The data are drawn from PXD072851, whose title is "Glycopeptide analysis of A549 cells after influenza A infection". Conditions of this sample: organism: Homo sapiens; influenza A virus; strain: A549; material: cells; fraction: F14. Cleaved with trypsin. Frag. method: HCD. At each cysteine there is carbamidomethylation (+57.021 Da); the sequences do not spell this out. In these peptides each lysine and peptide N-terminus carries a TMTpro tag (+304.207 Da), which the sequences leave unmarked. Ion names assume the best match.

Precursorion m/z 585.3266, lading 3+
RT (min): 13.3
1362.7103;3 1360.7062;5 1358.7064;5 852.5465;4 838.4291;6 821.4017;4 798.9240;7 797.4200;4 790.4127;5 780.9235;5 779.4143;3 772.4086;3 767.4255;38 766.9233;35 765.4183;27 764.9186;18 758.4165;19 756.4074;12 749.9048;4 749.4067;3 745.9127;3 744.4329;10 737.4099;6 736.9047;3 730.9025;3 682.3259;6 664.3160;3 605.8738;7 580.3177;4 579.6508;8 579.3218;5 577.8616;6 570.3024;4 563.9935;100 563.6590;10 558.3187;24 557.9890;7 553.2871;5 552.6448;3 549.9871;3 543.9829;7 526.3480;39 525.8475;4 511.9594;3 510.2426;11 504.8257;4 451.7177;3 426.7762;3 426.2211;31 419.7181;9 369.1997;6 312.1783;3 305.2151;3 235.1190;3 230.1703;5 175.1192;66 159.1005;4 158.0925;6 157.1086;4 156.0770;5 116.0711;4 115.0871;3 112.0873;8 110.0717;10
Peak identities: 175.1192: y1 +R | 312.1783: y2 +H | 369.1997: y3 +G | 451.7177: y7^2+ | 852.5465: b2 +KD | 426.7762: b2^2+ | 504.8257: b3^2+ +R | 157.1086: y1-H2O | 158.0925: y1-NH3 | 553.2871: y5-CH4SO | 682.3259: y6-CH4SO | 838.4291: y7-CH4SO | 419.7181: y7-CH4SO^2+ | 563.9935: p-CH4SO^3+ | 579.3218: p-H2O^3+ | 579.6508: p-NH3^3+ | 110.0717: H immonium | 112.0873: R-NH3 immonium | 305.2151: tag ion
Sequences that fit:
* KDRETM(ox)GHR | 98%
Modified residues: oxidation on M6 | Molecular formula: C60[13C]14H126N20[15N]4O22S | Calculated mass: 1752.9550 Da | Bond coverage: 5 of 8 | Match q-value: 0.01 | Measured neutral mass: 1752.958 Da | Stretches of unproven order: K1-D2, E4-M6